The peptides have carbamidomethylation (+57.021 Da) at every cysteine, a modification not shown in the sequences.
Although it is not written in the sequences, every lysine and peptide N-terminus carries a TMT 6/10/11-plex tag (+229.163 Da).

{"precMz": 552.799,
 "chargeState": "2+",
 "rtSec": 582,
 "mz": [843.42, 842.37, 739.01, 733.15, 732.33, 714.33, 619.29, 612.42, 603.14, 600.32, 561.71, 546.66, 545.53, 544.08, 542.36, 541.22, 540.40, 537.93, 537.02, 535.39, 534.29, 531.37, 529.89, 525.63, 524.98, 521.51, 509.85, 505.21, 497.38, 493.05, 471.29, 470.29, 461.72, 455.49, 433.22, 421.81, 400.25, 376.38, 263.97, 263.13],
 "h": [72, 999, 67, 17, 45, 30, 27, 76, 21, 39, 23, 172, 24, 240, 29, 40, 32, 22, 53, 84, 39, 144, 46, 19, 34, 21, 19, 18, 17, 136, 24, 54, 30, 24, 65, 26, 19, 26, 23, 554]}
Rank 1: AVAENQPF, probability 95%
Calculated monoisotopic mass: 1103.5814 Da | Matched intensity: 57% | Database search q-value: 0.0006 | Source protein: 2-oxoisovalerate dehydrogenase subunit alpha, mitochondrial (Bckdha, P50136) | Residues: 314-321 | Cleavage: one end was not made by the enzyme | Order not fixed by the main ion series: A1-V2, A3-E4, P7-F8
Matched peaks:
y2	263.13
b2	400.25
prec-H2O 2+	544.08
b4	600.32
b5	714.33
b6	842.37
b6 iso1	843.42

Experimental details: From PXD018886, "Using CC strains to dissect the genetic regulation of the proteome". The sample under study is from Mus musculus. The peptides come from proteins digested with trypsin. Spectra were recorded on Orbitrap Fusion Lumos using CID fragmentation. MS2 resolution: low (0.5 m/z tolerance).